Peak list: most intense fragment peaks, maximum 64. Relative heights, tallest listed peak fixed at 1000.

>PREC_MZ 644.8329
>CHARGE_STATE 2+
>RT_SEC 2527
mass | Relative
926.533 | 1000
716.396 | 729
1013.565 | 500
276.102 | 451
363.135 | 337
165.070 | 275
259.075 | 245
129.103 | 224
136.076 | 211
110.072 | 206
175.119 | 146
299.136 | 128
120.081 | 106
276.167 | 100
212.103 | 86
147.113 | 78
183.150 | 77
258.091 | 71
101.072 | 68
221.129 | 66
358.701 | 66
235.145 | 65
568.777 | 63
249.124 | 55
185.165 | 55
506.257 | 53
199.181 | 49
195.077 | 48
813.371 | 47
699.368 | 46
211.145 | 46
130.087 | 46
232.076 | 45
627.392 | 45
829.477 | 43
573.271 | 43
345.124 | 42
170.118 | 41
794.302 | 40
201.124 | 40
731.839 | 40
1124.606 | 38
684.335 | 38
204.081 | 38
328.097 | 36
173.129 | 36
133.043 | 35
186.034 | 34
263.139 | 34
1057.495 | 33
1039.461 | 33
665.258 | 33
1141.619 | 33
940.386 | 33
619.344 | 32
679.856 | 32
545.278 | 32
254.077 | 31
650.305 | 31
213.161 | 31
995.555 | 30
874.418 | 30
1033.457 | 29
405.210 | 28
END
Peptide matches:
1) M(ox)QSPIPLTETR [very high]
Modifications: oxidation on M1
Elemental formula: C54H93N15O19S
Precursor mass error: +1.5 ppm
Bonds covered: 10 of 10
Protein: Cytoplasmic tRNA 2-thiolation protein 2 (CTU2, Q2VPK5)
Taxon: Homo sapiens
Order not fixed by the main ion series: none
Peak labels: 175.12: y1, 276.17: y2, 405.21: y3, 506.26: y4, 619.34: y5, 716.40: y6, 358.70: y6(2+), 829.48: y7, 926.53: y8, 1013.57: y9, 1141.62: y10, 276.10: b2, 363.14: b3, 573.27: b5, 699.37: y6-NH3, 995.56: y9-H2O, 1124.61: y10-NH3, 212.10: b2-CH4SO, 258.09: b2-H2O, 259.08: b2-NH3, 299.14: b3-CH4SO, 345.12: b3-H2O, 545.28: a5, 183.15: int PI-CO, 211.15: int PI, 101.07: imm Q

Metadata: Sample source (organism): Homo sapiens. Conditions of this sample: material: bladder tissue; method: LC-MS/MS, Q Exactive HF. Fragmentation used: HCD.